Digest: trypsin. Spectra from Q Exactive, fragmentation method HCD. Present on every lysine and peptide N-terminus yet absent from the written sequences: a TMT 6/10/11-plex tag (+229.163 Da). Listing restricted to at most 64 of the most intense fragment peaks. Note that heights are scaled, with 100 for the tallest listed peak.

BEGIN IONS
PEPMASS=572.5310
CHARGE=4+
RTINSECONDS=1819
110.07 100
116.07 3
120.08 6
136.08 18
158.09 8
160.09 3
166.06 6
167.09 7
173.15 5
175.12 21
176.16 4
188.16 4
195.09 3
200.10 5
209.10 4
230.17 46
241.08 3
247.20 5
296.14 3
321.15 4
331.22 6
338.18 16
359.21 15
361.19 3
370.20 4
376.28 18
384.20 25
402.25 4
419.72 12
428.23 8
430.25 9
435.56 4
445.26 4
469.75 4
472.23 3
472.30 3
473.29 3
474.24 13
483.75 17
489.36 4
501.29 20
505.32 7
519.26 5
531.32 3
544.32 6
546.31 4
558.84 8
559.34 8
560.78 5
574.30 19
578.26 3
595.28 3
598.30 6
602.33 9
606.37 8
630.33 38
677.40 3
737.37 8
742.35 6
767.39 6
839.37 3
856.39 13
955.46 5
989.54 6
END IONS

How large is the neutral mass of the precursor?
2286.095 Da, obtained as 4 × (m/z − 1.00728).

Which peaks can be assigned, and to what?
110.07 = Imm-H, 120.08 = Imm-F, 136.08 = Imm-Y, 158.09 = y1-NH3, 167.09 = internal-GH-CO, 175.12 = y1, 195.09 = internal-GH, 200.10 = internal-AQ, 209.10 = internal-HA, 230.17 = tag ion, 296.14 = internal-TGH, 321.15 = y2-NH3, 331.22 = a1, 338.18 = y2, 359.21 = b1, 384.20 = b5²⁺, 402.25 = a2, 419.72 = b6²⁺, 430.25 = b2, 473.29 = a3, 483.75 = b7²⁺, 501.29 = b3, 519.26 = b8²⁺, 560.78 = b9-H2O²⁺, 578.26 = y4-NH3, 595.28 = y4, 598.30 = b10²⁺, 602.33 = a4, 630.33 = b4, 742.35 = y5, 767.39 = b5, 839.37 = y6-NH3, 856.39 = y6, 955.46 = y7

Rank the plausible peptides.
EAAEHAQATGHVNFQEYR
Reliability: 99%
Likely interfering peptide: SQEYANDATEK (3+, m/z 571.96): 376.28 = y1, 445.26 = b2, 505.32 = y2, 574.30 = b3, 606.37 = y3, 677.40 = y4, 737.37 = b4